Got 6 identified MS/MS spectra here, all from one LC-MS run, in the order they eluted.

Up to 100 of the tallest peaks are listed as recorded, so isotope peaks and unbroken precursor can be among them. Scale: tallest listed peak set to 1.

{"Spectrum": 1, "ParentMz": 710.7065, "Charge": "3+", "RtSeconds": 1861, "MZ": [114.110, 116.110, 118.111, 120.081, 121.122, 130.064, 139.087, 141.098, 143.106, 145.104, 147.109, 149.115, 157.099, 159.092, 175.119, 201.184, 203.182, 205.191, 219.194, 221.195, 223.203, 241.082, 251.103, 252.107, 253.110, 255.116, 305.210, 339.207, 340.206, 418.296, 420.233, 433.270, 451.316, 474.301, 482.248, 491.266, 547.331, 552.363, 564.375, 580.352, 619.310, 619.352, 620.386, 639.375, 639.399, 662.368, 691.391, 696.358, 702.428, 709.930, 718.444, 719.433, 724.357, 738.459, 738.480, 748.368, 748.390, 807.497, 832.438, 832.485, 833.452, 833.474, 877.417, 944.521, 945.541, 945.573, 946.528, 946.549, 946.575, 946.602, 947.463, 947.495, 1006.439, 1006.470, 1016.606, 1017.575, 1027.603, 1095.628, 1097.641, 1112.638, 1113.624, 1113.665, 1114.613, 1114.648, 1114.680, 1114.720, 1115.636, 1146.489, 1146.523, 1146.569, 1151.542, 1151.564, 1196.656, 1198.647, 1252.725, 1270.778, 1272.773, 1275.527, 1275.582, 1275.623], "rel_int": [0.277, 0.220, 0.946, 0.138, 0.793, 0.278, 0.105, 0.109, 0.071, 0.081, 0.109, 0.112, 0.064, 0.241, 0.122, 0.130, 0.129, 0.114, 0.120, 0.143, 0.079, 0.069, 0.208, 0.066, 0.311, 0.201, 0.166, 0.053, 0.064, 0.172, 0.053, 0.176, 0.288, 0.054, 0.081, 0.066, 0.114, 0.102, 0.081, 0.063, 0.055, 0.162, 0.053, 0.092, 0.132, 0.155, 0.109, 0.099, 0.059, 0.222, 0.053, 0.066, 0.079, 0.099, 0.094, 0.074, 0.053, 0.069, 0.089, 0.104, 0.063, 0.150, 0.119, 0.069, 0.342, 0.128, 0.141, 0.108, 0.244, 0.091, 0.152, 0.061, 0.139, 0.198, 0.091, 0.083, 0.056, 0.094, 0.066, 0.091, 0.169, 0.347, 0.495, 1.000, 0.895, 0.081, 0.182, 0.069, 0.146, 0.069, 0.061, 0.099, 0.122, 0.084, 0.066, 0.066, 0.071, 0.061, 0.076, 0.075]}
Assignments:
y1: 451.316
y2: 552.363
y3: 639.399
y4: 738.459
b1: 433.270
b4: 748.368
b5: 877.417
b6: 1006.470
b8-H2O: 1275.582
immonium W: 159.092
cleaved tag: 305.210
reporter: 114.110
reporter: 116.110
reporter: 118.111
reporter: 121.122
Match: (+304.21)-QGEEEEWTVVSTK(+304.21)
Reliability: 0.90
Other candidates: none close
Formula: C79[13C]14H148N22[15N]2O32
Precursor neutral mass: 2129.098 Da
Order not fixed by the main ion series: G2-E4, W7-V9

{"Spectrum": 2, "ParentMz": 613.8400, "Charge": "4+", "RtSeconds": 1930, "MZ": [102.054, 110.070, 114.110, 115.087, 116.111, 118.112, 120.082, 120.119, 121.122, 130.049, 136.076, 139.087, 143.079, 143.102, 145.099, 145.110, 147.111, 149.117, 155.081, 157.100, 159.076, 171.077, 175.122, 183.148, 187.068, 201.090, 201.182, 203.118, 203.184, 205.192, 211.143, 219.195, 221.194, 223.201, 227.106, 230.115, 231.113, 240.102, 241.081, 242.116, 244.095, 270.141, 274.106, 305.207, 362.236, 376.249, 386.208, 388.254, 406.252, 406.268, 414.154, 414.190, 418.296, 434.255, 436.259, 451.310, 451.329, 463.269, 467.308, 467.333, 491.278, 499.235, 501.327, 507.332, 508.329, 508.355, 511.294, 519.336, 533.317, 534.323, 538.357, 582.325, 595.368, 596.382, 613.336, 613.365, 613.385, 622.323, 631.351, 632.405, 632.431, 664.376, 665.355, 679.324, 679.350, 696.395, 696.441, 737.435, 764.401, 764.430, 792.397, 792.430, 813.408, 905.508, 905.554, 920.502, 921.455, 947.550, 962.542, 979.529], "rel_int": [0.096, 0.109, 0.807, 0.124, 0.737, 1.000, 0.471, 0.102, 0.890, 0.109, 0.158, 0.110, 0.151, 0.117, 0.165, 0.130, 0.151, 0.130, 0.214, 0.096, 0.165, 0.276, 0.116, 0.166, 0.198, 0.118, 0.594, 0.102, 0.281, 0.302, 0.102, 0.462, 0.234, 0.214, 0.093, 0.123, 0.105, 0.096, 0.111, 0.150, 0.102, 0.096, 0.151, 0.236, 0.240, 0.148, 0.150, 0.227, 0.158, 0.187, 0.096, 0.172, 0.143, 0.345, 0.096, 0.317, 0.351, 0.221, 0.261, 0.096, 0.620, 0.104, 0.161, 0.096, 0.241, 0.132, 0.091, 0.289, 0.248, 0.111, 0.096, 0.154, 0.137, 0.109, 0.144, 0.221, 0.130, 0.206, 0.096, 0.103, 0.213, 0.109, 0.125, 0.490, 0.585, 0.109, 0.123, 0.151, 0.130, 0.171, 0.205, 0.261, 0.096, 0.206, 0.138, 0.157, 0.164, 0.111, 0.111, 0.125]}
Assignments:
y1: 451.310
y2: 508.329
y4: 737.435
b1: 406.252
b2: 519.336
b3: 632.431
b6: 905.508
b2-H2O: 501.327
immonium E: 102.054
cleaved tag: 305.207
reporter: 114.110
reporter: 116.111
reporter: 118.112
reporter: 120.119
reporter: 121.122
Match: (+304.21)-TLLTGDAGGEAAGSPLTQGK(+304.21)
Reliability: 0.90
Other candidates: none close
Formula: C91[13C]14H178N28[15N]2O36
Precursor neutral mass: 2451.331 Da
Order not fixed by the main ion series: T4-D6, A7-L16, T17-Q18

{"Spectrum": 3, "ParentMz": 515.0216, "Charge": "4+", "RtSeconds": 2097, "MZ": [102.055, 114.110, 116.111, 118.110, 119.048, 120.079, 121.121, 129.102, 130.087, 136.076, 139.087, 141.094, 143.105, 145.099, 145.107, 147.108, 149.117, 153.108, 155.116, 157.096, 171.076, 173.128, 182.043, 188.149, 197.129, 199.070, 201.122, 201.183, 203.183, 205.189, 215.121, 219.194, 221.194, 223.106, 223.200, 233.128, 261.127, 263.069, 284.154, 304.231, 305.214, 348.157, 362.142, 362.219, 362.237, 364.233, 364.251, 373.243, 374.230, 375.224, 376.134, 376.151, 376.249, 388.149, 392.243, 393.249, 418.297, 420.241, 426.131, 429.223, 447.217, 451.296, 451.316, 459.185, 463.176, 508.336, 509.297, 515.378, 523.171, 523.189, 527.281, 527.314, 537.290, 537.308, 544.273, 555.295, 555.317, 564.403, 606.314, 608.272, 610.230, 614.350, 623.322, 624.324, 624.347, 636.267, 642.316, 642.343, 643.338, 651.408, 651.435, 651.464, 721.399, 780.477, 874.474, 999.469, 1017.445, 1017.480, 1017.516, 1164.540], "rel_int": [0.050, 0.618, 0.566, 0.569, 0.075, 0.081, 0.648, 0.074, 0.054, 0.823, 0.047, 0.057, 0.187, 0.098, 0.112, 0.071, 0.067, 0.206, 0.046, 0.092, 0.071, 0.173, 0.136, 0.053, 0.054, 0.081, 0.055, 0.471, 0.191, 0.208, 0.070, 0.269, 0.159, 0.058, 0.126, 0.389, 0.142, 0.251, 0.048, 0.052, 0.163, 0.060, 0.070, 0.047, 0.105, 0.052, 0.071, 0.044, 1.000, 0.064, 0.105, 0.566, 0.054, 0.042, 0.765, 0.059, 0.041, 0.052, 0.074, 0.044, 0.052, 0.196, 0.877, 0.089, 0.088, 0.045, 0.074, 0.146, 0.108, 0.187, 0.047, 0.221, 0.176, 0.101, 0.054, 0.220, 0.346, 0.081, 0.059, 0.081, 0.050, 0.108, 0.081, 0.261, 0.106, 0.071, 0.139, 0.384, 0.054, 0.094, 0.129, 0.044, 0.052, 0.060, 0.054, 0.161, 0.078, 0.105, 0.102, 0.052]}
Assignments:
y1: 451.316
y2: 564.403
y3: 651.435
y4: 780.477
b1: 392.243
b2: 555.317
b3: 642.343
b6: 1017.480
b7: 1164.540
b2-H2O: 537.290
b3-H2O: 624.324
b6-H2O: 999.469
a1: 364.251
a2: 527.314
a3: 614.350
int YSP: 348.157
int PYD: 376.151
int YDM(+15.99): 426.131
int PYDM(+15.99): 523.189
int PYDM(+15.99)L: 636.267
immonium E: 102.055
immonium Y: 136.076
cleaved tag: 305.214
reporter: 114.110
reporter: 116.111
reporter: 118.110
reporter: 121.121
b1 isotope: 393.249
Match: (+304.21)-SYSPYDM(+15.99)LESIK(+304.21)
Reliability: 0.99
Other candidates: none close
Formula: C78[13C]14H145N19[15N]2O29S
Precursor neutral mass: 2056.057 Da
Order not fixed by the main ion series: P4-D6

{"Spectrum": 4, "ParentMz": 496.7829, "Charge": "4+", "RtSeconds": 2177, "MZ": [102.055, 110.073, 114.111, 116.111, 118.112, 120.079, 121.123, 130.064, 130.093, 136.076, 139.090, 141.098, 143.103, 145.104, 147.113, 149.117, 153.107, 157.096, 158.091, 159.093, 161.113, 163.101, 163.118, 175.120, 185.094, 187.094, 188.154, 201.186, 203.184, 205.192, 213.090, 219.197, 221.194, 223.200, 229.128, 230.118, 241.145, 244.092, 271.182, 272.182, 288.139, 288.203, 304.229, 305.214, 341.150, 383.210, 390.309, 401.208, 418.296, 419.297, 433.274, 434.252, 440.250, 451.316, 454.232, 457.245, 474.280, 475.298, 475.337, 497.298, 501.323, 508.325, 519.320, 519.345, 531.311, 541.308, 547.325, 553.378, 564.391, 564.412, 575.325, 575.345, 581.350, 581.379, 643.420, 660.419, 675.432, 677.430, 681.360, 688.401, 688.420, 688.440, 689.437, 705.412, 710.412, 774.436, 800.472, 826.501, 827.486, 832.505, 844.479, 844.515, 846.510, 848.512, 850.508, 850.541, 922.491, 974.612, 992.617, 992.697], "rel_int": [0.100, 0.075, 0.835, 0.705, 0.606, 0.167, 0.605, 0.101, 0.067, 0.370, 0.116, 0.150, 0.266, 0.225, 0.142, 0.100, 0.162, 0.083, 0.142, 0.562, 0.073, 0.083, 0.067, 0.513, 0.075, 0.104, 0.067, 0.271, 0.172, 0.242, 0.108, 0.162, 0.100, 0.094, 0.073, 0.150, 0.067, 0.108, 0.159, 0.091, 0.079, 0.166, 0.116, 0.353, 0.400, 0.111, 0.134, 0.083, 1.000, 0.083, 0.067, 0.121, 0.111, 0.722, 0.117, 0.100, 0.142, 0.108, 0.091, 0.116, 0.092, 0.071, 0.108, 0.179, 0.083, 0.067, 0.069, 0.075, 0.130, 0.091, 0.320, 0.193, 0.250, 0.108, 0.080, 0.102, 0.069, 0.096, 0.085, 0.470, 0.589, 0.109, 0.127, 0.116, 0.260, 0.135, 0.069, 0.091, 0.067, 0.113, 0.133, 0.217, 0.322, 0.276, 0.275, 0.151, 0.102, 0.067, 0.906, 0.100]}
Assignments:
y1: 451.316
y2: 564.412
b1: 418.296
b2: 581.350
b3: 710.412
b5: 922.491
y3-H2O: 675.432
a1: 390.309
a2: 553.378
immonium E: 102.055
immonium Y: 136.076
cleaved tag: 305.214
reporter: 114.111
reporter: 116.111
reporter: 118.112
reporter: 121.123
b1 isotope: 419.297
Match: (+304.21)-LYEPDQLQELK(+304.21)
Reliability: 0.99
Other candidates: none close
Formula: C76[13C]14H146N20[15N]2O27
Precursor neutral mass: 1983.102 Da
Order not fixed by the main ion series: P4-D5, Q6-E9

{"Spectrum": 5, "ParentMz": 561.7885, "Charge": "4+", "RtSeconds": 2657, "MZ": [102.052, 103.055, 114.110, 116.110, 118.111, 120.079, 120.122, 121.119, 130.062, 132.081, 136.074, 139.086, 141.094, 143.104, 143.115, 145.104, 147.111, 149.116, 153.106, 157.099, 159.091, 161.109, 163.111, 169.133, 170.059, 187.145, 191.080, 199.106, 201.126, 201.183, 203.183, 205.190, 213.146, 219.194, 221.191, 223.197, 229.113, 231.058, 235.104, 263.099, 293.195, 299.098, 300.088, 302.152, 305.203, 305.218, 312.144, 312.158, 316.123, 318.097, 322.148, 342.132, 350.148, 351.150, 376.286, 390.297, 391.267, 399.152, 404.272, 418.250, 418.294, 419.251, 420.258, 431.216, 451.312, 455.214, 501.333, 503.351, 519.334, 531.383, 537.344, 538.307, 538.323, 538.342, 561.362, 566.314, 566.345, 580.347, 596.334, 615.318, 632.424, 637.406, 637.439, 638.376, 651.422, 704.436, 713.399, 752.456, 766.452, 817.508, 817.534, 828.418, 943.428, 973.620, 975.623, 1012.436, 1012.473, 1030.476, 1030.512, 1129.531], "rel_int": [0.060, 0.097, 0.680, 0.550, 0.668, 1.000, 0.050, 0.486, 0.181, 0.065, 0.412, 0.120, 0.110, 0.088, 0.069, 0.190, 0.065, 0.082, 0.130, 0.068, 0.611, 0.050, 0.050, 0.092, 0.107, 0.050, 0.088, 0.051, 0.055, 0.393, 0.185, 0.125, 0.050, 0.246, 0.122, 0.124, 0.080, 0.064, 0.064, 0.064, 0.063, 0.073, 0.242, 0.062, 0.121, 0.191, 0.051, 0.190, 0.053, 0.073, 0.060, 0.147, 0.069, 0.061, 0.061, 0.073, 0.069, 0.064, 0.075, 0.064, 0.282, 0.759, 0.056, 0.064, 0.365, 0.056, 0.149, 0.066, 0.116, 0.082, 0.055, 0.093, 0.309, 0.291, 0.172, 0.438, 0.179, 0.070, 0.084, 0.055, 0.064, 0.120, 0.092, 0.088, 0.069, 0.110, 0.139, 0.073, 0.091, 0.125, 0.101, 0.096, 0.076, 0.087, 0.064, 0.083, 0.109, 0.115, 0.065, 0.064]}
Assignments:
y1: 451.312
y2: 538.342
y3: 637.406
y4: 766.452
b1: 419.251
b2: 566.314
b3: 713.399
b4: 828.418
b5: 943.428
b6: 1030.476
b7: 1129.531
b6-H2O: 1012.473
a1: 391.267
a2: 538.323
immonium Y: 136.074
immonium W: 159.091
reporter: 114.110
reporter: 116.110
reporter: 118.111
reporter: 120.122
reporter: 121.119
b1 isotope: 420.258
Match: (+304.21)-NFFDDSVYWEVSK(+304.21)
Reliability: 0.99
Other candidates: none close
Formula: C91[13C]14H150N22[15N]2O30
Precursor neutral mass: 2243.125 Da
Order not fixed by the main ion series: Y8-W9

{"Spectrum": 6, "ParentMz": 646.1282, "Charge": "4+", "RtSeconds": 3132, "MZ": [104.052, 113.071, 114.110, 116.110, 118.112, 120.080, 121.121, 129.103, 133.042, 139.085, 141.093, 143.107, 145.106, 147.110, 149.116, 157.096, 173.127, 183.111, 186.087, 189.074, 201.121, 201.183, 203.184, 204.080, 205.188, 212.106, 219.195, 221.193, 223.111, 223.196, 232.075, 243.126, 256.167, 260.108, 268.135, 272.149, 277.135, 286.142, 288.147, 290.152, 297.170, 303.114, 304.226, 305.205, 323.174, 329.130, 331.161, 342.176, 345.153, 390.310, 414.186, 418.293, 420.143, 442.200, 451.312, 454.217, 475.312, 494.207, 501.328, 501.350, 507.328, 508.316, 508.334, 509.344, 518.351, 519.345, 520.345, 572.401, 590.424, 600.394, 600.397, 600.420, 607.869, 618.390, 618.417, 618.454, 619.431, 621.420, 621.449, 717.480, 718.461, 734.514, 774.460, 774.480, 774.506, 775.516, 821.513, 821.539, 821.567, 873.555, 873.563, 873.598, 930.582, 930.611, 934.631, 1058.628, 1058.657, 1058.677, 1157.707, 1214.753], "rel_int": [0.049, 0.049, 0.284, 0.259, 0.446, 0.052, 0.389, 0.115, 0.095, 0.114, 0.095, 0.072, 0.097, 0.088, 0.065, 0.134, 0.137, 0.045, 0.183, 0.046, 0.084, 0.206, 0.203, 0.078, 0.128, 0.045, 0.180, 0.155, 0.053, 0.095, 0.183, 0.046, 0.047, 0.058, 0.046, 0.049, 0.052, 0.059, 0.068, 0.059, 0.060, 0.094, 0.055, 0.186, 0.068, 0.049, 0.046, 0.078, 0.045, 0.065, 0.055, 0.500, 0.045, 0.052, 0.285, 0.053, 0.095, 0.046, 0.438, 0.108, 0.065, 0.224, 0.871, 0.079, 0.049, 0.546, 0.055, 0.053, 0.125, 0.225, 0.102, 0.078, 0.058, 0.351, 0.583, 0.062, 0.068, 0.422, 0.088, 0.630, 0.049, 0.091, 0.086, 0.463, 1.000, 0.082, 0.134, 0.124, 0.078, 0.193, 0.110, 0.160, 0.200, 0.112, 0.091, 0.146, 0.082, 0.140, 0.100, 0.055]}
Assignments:
y1: 451.312
y2: 508.334
y3: 621.420
y4: 734.514
y5: 821.539
y6: 934.631
b1: 418.293
b2: 519.345
b3: 618.417
b4: 717.480
b5: 774.506
b6: 873.563
b7: 930.582
b8: 1058.657
b9: 1157.707
b10: 1214.753
b2-H2O: 501.328
b3-H2O: 600.397
a3: 590.424
int VG-CO: 129.103
int VG: 157.096
int TV-CO: 173.127
int TV-H2O: 183.111
int GQ: 186.087
int TV: 201.121
int AC(+57.02)-CO: 204.080
int AC(+57.02): 232.075
int VVG: 256.167
int GMA: 260.108
int AC(+57.02)A: 303.114
int GVGQ: 342.176
immonium M: 104.052
immonium C(cam): 133.042
reporter: 114.110
reporter: 116.110
reporter: 118.112
reporter: 121.121
b2 isotope: 520.345
b5 isotope: 775.516
Match: (+304.21)-ITVVGVGQVGMAC(+57.02)AISILGK(+304.21)
Reliability: 0.99
Other candidates: none close
Formula: C100[13C]14H201N29[15N]2O31S2
Precursor neutral mass: 2580.484 Da
Order not fixed by the main ion series: M11-A14

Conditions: Taxon: Felis catus. Experimental condition: time: 7 days post-infection. Digest: trypsin. The spectra were recorded on TripleTOF 5600.